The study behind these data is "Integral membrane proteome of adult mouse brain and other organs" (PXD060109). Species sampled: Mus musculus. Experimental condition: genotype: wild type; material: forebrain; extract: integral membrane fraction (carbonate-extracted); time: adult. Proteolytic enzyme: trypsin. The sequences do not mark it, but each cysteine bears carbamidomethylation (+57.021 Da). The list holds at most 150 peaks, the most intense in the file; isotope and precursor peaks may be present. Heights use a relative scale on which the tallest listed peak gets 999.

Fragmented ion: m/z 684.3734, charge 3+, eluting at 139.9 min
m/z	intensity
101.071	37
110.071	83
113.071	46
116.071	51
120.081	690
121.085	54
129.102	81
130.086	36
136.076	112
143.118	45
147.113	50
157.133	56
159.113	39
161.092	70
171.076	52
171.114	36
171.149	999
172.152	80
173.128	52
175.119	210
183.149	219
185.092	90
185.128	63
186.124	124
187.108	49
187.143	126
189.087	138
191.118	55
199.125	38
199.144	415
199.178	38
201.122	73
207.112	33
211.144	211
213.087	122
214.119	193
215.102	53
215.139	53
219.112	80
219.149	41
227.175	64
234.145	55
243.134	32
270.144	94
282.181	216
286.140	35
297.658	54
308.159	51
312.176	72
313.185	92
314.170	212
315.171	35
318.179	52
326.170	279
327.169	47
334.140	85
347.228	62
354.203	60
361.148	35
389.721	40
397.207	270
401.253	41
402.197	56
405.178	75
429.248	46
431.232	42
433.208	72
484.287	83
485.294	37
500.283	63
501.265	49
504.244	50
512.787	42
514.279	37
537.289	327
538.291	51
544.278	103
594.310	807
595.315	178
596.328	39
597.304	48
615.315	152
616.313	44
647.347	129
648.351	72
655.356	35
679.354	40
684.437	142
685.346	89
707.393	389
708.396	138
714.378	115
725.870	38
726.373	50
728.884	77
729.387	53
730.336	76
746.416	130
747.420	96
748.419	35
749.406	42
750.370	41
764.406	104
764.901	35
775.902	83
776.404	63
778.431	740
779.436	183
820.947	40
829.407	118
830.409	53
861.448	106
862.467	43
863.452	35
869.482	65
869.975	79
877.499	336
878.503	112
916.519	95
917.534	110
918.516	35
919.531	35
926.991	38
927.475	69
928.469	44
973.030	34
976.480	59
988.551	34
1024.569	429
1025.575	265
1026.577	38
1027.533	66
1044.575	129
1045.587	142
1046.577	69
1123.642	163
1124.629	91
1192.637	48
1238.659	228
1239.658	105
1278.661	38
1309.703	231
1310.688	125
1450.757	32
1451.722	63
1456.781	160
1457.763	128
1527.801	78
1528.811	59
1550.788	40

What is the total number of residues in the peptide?
The peptide is 19 residues long.

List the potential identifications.
#1 VVDPLAFADVFVALGPQHR (confidence 0.99)

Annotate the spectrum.
mz,ion
101.071,imm. Q
110.071,imm. H
120.081,imm. F
121.085,imm. F iso1
143.118,int VA-CO
157.133,int LA-CO
171.114,int VA
171.149,a2
172.152,a2 iso1
175.119,y1
183.149,int PL-CO
185.092,int DP-CO
185.128,int LA
187.108,int VD-CO
191.118,int AF-CO
199.144,b2
211.144,int PL
213.087,int DP
215.102,int VD
219.112,int AF
282.181,int PLA
286.140,int ADV
297.658,y5++
312.176,y2
314.170,b3
315.171,b3 iso1
318.179,int FVA
326.170,int DPL
334.140,int FAD
354.203,y6++
389.721,y7++
397.207,int DPLA
405.178,int AFAD
429.248,int PLAF
433.208,int FADV
500.283,int PLAFA
512.787,y9++
537.289,y4
538.291,y4 iso1
594.310,y5
595.315,y5 iso1
615.315,int PLAFAD
616.313,int PLAFAD iso1
655.356,y12++
707.393,y6
708.396,y6 iso1
728.884,y13++
729.387,y13++ iso1
764.406,y14++
764.901,y14++ iso1
778.431,y7
779.436,y7 iso1
820.947,y15++
869.482,y16++
877.499,y8
878.503,y8 iso1
926.991,y17++
1024.569,y9
1025.575,y9 iso1
1026.577,y9 iso2
1027.533,b10
1123.642,y10
1238.659,y11
1239.658,y11 iso1
1309.703,y12
1456.781,y13
1527.801,y14
1528.811,y14 iso1

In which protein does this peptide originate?
Hyaluronan and proteoglycan link protein 4 (Hapln4, Q80WM4), residues 90 to 108.

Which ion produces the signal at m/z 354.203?
m/z 354.203 is labelled y6++, which refers to the last 6 residues (LGPQHR), charge 2+.

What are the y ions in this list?
y1, y2, y4, y5, y6, y7, y8, y9, y10, y11, y12, y13, y14, y15, y16 and y17.